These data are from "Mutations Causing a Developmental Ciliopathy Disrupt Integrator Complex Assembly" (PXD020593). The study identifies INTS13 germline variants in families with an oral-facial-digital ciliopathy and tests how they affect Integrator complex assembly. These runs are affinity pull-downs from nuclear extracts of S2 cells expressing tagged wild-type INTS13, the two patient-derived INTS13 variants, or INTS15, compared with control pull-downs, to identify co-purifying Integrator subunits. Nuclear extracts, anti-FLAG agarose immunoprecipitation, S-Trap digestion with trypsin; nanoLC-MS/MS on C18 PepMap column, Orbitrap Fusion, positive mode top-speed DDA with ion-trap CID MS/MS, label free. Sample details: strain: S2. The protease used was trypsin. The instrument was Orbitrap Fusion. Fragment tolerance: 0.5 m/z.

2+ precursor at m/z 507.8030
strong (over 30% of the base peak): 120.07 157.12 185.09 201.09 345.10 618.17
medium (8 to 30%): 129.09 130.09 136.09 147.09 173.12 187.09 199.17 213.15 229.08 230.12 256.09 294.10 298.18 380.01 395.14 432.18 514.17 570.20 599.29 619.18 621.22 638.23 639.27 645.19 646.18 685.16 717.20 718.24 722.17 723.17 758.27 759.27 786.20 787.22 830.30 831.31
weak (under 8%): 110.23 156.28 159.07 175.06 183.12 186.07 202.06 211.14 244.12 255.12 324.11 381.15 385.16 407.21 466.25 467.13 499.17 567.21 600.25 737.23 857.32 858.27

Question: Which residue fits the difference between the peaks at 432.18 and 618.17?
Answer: That is a gap of 185.99, so it matches tryptophan (W) (residue mass 186.08).

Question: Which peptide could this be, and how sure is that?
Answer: ALLVWSPTK (prob. 0.99)

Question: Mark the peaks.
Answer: y1-H2O at 129.09, y1 at 147.09, a2 at 157.12, imm. W at 159.07, b2 at 185.09, b3 at 298.18, y3 at 345.10, y4 at 432.18, y5 at 618.17, y5 isotope at 619.18, y6 at 717.20, y6 isotope at 718.24, y7 at 830.30, y7 isotope at 831.31

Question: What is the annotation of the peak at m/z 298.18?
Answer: m/z 298.18 is labelled b3, which refers to the first 3 residues (ALL), charge 1+.

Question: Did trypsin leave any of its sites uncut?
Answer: None.

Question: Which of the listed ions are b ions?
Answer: b2 and b3.